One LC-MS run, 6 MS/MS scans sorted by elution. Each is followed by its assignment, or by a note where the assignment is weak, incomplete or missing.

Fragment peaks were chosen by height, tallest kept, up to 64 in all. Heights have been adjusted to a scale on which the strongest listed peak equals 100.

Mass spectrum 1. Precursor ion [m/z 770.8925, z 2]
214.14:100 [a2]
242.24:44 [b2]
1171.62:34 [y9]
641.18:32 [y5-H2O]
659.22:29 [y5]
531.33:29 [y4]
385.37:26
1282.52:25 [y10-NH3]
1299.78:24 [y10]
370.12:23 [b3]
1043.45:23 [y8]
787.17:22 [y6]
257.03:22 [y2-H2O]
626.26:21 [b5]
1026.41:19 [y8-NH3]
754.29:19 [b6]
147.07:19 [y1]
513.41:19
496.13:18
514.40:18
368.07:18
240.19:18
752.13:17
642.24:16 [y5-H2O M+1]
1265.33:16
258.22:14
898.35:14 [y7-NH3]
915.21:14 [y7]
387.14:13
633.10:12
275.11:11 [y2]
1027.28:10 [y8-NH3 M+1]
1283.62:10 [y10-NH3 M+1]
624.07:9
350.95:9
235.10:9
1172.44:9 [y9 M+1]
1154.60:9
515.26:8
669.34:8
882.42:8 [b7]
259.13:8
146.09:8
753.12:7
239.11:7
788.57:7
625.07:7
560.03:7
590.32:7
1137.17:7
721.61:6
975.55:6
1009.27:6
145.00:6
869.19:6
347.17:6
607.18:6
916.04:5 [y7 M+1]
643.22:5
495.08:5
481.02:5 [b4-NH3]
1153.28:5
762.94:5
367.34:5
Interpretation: (cam)-ALQQQQQQQQQK - favoured, 75%

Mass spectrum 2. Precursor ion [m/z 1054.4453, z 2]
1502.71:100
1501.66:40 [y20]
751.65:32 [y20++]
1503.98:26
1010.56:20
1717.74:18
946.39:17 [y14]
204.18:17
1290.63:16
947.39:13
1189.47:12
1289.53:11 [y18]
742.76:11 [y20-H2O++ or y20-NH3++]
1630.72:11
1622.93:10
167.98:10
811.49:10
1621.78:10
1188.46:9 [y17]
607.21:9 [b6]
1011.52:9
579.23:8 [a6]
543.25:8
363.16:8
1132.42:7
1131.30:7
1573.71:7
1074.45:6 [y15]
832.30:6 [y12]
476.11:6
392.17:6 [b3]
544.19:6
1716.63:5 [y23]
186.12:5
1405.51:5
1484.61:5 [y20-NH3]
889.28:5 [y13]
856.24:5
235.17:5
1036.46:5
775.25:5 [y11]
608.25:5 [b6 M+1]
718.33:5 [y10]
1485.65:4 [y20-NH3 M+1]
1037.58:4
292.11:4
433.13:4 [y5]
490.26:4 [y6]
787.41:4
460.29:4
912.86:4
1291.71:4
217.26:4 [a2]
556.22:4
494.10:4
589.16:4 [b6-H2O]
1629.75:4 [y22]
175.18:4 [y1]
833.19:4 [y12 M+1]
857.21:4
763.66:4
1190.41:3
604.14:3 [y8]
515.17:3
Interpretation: LMM(ox)SGAPDTGGQGGGGGGGGGGGSGR - favoured, 70%; LM(ox)MSGAPDTGGQGGGGGGGGGGGSGR - outside chance, 30%
The site of the modification is ambiguous.

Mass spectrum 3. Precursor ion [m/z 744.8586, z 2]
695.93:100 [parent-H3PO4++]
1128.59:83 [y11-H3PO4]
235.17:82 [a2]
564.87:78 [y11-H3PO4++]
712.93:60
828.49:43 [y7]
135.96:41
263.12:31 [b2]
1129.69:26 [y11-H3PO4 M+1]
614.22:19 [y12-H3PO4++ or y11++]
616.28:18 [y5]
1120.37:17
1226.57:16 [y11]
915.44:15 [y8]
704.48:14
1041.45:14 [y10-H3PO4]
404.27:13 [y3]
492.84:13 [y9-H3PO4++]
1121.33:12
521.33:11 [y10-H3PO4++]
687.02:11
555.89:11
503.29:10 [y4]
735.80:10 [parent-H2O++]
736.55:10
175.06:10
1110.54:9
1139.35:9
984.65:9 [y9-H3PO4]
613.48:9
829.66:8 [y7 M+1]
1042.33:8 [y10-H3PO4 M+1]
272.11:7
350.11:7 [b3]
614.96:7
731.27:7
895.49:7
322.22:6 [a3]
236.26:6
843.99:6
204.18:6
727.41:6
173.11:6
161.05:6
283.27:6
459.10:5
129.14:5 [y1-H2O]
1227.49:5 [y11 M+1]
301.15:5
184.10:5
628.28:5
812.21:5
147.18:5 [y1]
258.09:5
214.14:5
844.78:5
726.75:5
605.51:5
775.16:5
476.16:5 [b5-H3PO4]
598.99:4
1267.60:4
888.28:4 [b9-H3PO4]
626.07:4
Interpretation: YVSGS(ph)SPDLVTRK - probable, 85%; YVSGSS(ph)PDLVTRK - outside chance, 15%
The site of the modification is ambiguous.

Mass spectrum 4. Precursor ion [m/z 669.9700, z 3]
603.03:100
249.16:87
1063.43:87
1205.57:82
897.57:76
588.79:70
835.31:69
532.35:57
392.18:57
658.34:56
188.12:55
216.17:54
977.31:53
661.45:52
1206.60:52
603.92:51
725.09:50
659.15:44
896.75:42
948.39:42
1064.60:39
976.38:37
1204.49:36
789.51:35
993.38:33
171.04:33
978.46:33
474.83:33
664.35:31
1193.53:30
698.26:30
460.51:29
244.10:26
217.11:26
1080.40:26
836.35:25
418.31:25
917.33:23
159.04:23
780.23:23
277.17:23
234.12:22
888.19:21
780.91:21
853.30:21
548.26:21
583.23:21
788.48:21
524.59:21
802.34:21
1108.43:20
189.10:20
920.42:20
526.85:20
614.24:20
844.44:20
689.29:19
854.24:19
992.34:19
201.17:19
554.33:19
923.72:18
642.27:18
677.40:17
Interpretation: not identified

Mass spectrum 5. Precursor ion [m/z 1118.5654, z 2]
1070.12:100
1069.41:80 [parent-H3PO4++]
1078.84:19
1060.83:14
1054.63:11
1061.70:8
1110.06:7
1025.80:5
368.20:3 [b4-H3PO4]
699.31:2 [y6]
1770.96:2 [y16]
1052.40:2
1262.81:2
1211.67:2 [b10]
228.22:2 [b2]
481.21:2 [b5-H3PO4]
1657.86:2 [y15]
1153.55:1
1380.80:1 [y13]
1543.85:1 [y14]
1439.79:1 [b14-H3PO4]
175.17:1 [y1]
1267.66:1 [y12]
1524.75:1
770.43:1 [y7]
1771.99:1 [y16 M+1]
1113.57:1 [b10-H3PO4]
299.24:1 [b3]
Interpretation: RAAS(ph)LNYLNQPSAAPLQVSR - secure, 98%

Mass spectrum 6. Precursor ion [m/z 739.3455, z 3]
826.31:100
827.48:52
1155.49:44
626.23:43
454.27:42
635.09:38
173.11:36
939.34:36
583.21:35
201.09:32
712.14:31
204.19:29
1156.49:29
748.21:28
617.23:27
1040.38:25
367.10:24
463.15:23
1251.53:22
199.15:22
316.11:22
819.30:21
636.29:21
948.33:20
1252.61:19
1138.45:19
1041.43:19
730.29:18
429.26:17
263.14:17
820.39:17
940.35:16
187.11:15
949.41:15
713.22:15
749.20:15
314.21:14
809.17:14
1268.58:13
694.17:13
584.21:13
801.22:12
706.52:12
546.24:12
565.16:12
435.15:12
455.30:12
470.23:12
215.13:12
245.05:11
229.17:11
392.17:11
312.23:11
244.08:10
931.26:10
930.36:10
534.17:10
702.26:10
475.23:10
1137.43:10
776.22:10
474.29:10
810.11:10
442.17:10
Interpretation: no reliable match

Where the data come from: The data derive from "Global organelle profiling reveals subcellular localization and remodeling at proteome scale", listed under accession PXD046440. Species listed for the study: Homo sapiens and Human coronavirus OC43. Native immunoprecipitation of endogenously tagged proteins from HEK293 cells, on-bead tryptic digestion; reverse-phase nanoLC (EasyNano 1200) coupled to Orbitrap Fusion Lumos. Sample details: strain: HEK293; material: cells. Protease for the digest: trypsin. These are HCD spectra acquired on Orbitrap Fusion Lumos. Expect fragment mass errors of up to 0.5 m/z.